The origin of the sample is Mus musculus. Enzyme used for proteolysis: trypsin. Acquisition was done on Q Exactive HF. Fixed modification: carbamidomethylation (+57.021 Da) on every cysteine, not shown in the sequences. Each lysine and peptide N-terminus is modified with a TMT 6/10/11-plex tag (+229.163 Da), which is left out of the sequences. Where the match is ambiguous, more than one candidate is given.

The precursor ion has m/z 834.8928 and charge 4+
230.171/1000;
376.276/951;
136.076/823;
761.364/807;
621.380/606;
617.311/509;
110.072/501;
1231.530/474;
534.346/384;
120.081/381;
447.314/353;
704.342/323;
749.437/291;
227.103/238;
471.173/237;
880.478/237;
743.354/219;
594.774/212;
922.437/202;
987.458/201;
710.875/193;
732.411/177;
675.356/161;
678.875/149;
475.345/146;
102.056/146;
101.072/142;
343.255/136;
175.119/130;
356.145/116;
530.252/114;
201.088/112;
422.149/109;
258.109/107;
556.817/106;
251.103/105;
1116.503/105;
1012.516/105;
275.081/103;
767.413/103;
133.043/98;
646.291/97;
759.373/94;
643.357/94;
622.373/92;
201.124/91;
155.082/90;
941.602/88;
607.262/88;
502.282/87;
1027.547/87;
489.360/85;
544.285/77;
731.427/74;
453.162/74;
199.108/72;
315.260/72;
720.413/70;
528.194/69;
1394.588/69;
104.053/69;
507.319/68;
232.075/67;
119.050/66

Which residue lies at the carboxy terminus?
The residue is lysine (K).

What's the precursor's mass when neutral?
The neutral mass is 3335.542 Da, from (m/z − 1.00728) × 4.

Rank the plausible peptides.
GTGGDSGPEEDYLSLGAEACNFMQSSAK
How sure: high

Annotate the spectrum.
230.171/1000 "tag ion";
376.276/951 "y1";
136.076/823 "Imm-Y";
761.364/807 "b7";
621.380/606 "y4";
617.311/509 "b5";
110.072/501 "none";
1231.530/474 "b11";
534.346/384 "y3";
120.081/381 "Imm-F";
447.314/353 "y2";
704.342/323 "b6";
749.437/291 "y5";
227.103/238 "internal-PE";
471.173/237 "internal-PEED";
880.478/237 "y6";
743.354/219 "b7-H2O";
594.774/212 "none";
922.437/202 "none";
987.458/201 "b9";
710.875/193 "none";
732.411/177 "y5-NH3";
675.356/161 "none";
678.875/149 "none";
475.345/146 "none";
102.056/146 "Imm-E";
101.072/142 "Imm-Q";
343.255/136 "none";
175.119/130 "none";
356.145/116 "internal-PEE";
530.252/114 "none";
201.088/112 "internal-AE";
422.149/109 "internal-CNF";
258.109/107 "internal-GAE";
556.817/106 "none";
251.103/105 "none";
1116.503/105 "b10";
1012.516/105 "none";
275.081/103 "internal-CN";
767.413/103 "none";
133.043/98 "Imm-C(cam)";
646.291/97 "none";
759.373/94 "none";
643.357/94 "none";
622.373/92 "none";
201.124/91 "internal-LS";
155.082/90 "internal-GP";
941.602/88 "none";
607.262/88 "none";
502.282/87 "b4";
1027.547/87 "y7";
489.360/85 "none";
544.285/77 "none";
731.427/74 "y5-H2O";
453.162/74 "none";
199.108/72 "internal-PE-CO";
315.260/72 "none";
720.413/70 "none";
528.194/69 "none";
1394.588/69 "b12";
104.053/69 "Imm-M";
507.319/68 "none";
232.075/67 "internal-AC";
119.050/66 "none"